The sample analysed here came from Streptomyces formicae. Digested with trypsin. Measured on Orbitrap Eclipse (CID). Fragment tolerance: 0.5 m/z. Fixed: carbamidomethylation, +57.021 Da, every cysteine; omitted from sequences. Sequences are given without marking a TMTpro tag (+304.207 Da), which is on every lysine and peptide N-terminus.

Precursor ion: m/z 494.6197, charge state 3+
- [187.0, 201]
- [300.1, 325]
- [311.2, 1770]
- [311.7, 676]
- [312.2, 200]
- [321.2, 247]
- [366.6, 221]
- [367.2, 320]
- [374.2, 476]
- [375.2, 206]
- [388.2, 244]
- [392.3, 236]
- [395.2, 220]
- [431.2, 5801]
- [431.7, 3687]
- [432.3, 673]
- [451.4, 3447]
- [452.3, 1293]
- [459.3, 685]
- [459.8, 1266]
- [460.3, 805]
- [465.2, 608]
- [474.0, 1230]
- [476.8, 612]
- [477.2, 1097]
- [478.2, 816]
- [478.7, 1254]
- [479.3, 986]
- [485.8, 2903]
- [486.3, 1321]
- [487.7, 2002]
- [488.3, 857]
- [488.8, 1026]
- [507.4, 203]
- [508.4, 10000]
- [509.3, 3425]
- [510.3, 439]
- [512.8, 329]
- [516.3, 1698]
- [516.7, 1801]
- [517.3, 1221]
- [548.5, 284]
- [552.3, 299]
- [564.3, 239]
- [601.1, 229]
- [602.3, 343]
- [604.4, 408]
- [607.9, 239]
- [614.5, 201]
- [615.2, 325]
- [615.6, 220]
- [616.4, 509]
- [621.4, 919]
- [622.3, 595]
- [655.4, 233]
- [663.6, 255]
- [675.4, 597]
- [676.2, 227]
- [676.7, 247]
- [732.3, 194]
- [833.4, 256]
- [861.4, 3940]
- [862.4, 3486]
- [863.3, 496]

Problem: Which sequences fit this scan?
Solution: SPDAGELGK
Reliability: 99%
Not ruled out: none in contention

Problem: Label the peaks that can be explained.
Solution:
mz,ion
451.4,y1 +K
508.4,y2 +G
621.4,y3 +L
311.2,y3++
392.3,b1 +S
675.4,b4 +PDA
732.3,b5 +G
861.4,b6 +E
431.2,b6++
487.7,b7++ +L
516.7,b8++ +G
478.7,b7-H2O++
452.3,y1 13C
509.3,y2 13C
676.2,b4 13C

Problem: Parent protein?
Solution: Secreted protein (KY5_4572c, A0A291QCS6), residues 223 to 231.

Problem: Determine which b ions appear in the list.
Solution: b1, b4, b5, b6, b7 and b8.

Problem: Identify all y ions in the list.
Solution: y1, y2 and y3.

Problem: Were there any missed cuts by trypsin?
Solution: No.